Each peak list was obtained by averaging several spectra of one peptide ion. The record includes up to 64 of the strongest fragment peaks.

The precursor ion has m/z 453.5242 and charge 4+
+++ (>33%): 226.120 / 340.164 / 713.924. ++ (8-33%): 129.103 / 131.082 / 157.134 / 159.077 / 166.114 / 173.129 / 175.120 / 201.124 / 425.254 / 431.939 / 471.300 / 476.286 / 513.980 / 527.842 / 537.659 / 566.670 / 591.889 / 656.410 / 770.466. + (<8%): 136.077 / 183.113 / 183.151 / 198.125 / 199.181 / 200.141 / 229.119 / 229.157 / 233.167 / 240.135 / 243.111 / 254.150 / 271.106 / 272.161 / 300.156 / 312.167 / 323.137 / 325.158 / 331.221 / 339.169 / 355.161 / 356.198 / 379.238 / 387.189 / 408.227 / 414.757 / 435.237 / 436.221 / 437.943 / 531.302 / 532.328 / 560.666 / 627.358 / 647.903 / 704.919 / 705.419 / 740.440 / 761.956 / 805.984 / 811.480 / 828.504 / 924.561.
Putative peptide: ISALDEKLLALLAERR
Reliability: 0.99
PTMs: none
Chemical formula: C80H143N23O24
Explained intensity: 63%
Backbone bonds with an ion: 13 of 15
Protein match: Bifunctional chorismate mutase/prephenate dehydratase (pheA, P0A9J8)
Matched peaks:
  713.924 y12^2
  770.466 y13^2
  656.410 y11^2
  527.842 y9^2
  425.254 y15^4
  566.670 y15^3
  513.980 y13^3
  131.082 int(SA-CO)
  591.889 y10^2
  471.300 y8^2
  159.077 int(SA)
  537.659 y14^3
  175.120 y1
  173.129 a2
  476.286 y12^3
  201.124 b2
  166.114 y2^2
  414.757 y7^2
  331.221 y2
  705.419 y12-H2O^2+i
  229.119 int(LD)
  704.919 y12-H2O^2
  183.113 b2-H2O
  272.161 b3
  387.189 int(SALD)
  647.903 y11-NH3^2
  811.480 y7-NH3
  761.956 y13-NH3^2
  531.302 y4
  437.943 y11^3
  300.156 int(ALD)
  254.150 b3-H2O
  805.984 y14^2
  627.358 y5-NH3
  924.561 y8-NH3
  740.440 y6-NH3
  379.238 y6^2
  828.504 y7

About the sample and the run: In terms of species, the sample is from Escherichia coli. How were the ions fragmented? By HCD.